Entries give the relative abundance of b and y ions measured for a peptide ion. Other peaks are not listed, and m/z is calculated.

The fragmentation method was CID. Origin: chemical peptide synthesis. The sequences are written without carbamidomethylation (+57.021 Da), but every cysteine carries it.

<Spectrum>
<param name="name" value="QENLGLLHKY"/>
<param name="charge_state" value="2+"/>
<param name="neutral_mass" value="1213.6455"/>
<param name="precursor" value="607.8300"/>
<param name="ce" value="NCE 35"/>
<mz_array>182.081 310.176 447.235 453.246 479.279 485.235 517.293 560.319 730.425 905.484 957.552 1033.579</mz_array>
<intensity_array>83 583 250 250 167 83 1000 250 250 583 167 167</intensity_array>
<ann>"y1" "y2" "y3" "b8^2+" "y8^2+" "b4" "b9^2+" "y4" "y6" "b8" "y8" "b9"</ann>
</Spectrum>

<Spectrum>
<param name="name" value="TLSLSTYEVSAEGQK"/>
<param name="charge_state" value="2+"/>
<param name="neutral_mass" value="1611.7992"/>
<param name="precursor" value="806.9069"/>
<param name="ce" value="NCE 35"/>
<mz_array>302.171 332.193 415.255 461.235 502.287 532.273 599.783 603.335 619.305 656.325 699.841 718.373 766.398 847.416 895.441 994.509 1010.479 1081.541 1111.527 1152.578 1198.559 1281.621 1311.643 1338.642 1398.675 1466.701</mz_array>
<intensity_array>40 180 60 180 50 440 20 90 1000 30 390 440 110 610 90 230 610 120 410 40 680 140 110 30 280 80</intensity_array>
<ann>"b3" "y3" "b4" "y4" "b5" "y5" "y11^2+" "b6" "y6" "y12^2+" "y13^2+" "y7" "b7" "y8" "b8" "b9" "y9" "b10" "y10" "b11" "y11" "b12" "y12" "b13" "y13" "b14"</ann>
</Spectrum>

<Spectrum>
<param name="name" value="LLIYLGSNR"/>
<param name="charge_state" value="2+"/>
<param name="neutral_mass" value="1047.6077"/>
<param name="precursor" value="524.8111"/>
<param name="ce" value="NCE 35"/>
<mz_array>175.119 217.111 227.175 289.162 340.259 355.185 376.194 411.727 433.215 468.269 503.323 546.299 616.407 673.428 709.363 760.460 822.447 874.503 935.531</mz_array>
<intensity_array>10 20 540 40 260 30 150 320 1000 170 530 440 520 100 680 20 760 10 30</intensity_array>
<ann>"y1" "y4^2+" "b2" "y2" "b3" "y6^2+" "y3" "y7^2+" "y4" "y8^2+" "b4" "y5" "b5" "b6" "y6" "b7" "y7" "b8" "y8"</ann>
</Spectrum>

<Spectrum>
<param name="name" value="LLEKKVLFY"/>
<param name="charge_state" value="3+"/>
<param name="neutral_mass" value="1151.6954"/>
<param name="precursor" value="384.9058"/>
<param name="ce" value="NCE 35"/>
<mz_array>182.081 227.175 242.660 329.150 356.218 399.250 412.784 463.771 486.318 520.313 711.476</mz_array>
<intensity_array>812 513 12 112 75 62 75 700 1000 825 38</intensity_array>
<ann>"y1" "b2" "b4^2+" "y2" "b3" "y6^2+" "b7^2+" "y7^2+" "b8^2+" "y8^2+" "b6"</ann>
</Spectrum>

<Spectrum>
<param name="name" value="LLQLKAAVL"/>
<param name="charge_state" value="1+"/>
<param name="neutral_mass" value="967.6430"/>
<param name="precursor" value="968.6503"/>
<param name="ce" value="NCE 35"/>
<mz_array>355.234 468.318 501.340 596.413 614.424 667.450 738.487 837.556 855.566</mz_array>
<intensity_array>40 60 10 60 10 110 280 1000 10</intensity_array>
<ann>"b3" "b4" "y5" "b5" "y6" "b6" "b7" "b8" "y8"</ann>
</Spectrum>

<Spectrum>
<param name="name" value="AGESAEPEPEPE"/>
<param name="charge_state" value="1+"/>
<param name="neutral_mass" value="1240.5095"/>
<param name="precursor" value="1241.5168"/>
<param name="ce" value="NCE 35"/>
<mz_array>471.209 545.220 600.251 642.273 697.304 771.316 826.346 868.368 897.384 984.416 997.411 1094.464 1113.458</mz_array>
<intensity_array>170 70 10 30 1000 470 90 20 40 50 750 80 30</intensity_array>
<ann>"y4" "b6" "y5" "b7" "y6" "b8" "y7" "b9" "y8" "y9" "b10" "b11" "y10"</ann>
</Spectrum>

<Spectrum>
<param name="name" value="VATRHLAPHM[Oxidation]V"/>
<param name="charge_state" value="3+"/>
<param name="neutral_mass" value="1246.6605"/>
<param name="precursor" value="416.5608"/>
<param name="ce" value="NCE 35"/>
<mz_array>171.113 250.120 265.122 283.164 339.706 342.181 375.224 402.181 410.710 488.761 492.280 499.233 539.285 565.320 570.270 574.803 678.405 683.354 749.442</mz_array>
<intensity_array>70 47 209 116 488 47 907 186 1000 47 814 651 884 349 163 930 47 47 116</intensity_array>
<ann>"b2" "y4^2+" "y2" "b5^2+" "b6^2+" "y6^2+" "b7^2+" "y3" "y7^2+" "y8^2+" "b9^2+" "y4" "y9^2+" "b5" "y5" "y10^2+" "b6" "y6" "b7"</ann>
</Spectrum>

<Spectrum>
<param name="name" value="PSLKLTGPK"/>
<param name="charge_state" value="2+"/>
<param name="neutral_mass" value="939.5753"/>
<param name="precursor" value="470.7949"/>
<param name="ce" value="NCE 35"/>
<mz_array>185.092 244.166 298.176 301.187 378.753 397.742 402.235 422.269 426.271 515.319 539.355 640.403 643.414 697.424 756.498 794.477 843.530</mz_array>
<intensity_array>259 74 148 222 296 111 296 593 185 629 111 148 889 111 1000 111 593</intensity_array>
<ann>"b2" "y2" "b3" "y3" "y7^2+" "b8^2+" "y4" "y8^2+" "b4" "y5" "b5" "b6" "y6" "b7" "y7" "b8" "y8"</ann>
</Spectrum>

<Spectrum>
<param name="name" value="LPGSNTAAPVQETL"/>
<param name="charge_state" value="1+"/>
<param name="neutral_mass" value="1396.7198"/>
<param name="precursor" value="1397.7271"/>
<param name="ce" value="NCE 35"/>
<mz_array>490.251 570.288 641.325 686.372 712.362 757.409 809.415 828.446 908.484 929.494 1036.542 1043.537 1130.569 1165.585 1187.590 1266.632 1284.643</mz_array>
<intensity_array>20 20 60 1000 580 550 40 60 370 40 180 30 70 380 190 350 290</intensity_array>
<ann>"y4" "b6" "b7" "y6" "b8" "y7" "b9" "y8" "b10" "y9" "b11" "y10" "y11" "b12" "y12" "b13" "y13"</ann>
</Spectrum>

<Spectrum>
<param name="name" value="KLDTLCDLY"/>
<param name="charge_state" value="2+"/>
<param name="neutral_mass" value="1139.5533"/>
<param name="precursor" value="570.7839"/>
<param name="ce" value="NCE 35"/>
<mz_array>182.081 242.186 295.165 357.213 410.192 423.705 458.261 480.247 683.307 731.376 784.355 846.403 899.382 959.487</mz_array>
<intensity_array>270 20 130 80 70 60 60 230 40 190 50 250 20 1000</intensity_array>
<ann>"y1" "b2" "y2" "b3" "y3" "b7^2+" "b4" "b8^2+" "y5" "b6" "y6" "b7" "y7" "b8"</ann>
</Spectrum>